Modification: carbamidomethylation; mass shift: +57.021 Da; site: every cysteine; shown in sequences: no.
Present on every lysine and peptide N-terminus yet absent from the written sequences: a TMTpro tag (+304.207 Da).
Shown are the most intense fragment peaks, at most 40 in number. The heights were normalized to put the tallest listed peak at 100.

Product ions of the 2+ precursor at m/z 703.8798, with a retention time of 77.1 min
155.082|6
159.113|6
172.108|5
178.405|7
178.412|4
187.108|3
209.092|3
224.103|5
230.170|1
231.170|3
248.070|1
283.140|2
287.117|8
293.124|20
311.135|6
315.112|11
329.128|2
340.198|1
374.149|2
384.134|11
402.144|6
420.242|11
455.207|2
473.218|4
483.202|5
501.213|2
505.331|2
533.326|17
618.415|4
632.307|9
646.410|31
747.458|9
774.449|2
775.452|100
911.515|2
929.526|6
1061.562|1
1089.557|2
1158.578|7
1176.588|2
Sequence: DLLEPGCSVL, very high, 99%
Modifications: only the fixed ones; Molecular formula: C55[13C]7H104N12[15N]2O20S; Cleavages seen: 7 of 9; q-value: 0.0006; Stretches of unproven order: P5-G6, V9-L10
Fragment annotation: 155.082 [int(PG)] | 159.113 [int(SV-CO)] | 187.108 [int(SV)] | 231.170 [y2] | 248.070 [int(CS)] | 315.112 [int(PGC)] | 402.144 [int(PGCS)] | 420.242 [b1] | 501.213 [int(PGCSV)] | 505.331 [a2] | 533.326 [b2] | 618.415 [a3] | 632.307 [y6] | 646.410 [b3] | 747.458 [a4] | 775.452 [b4] | 911.515 [b6-H2O] | 929.526 [b6] | 1061.562 [a7] | 1089.557 [b7] | 1158.578 [b8-H2O] | 1176.588 [b8]

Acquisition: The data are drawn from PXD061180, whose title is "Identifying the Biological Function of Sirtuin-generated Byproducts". This sample is of Homo sapiens origin. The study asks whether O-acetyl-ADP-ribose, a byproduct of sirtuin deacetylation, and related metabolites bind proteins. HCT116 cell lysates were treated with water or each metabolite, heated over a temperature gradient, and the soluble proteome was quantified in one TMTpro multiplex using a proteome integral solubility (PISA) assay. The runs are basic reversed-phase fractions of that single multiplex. Conditions of this sample: strain: HCT116; material: cell lysate; extract: soluble fraction after 48-58 °C heat gradient; multiplexed treatments: water control, O-acetyl-ADP-ribose, ADP-ribose, nicotinamide, NAD, AMP (1 mM each). Enzyme used for proteolysis: trypsin. Acquired on Orbitrap Fusion Lumos with HCD.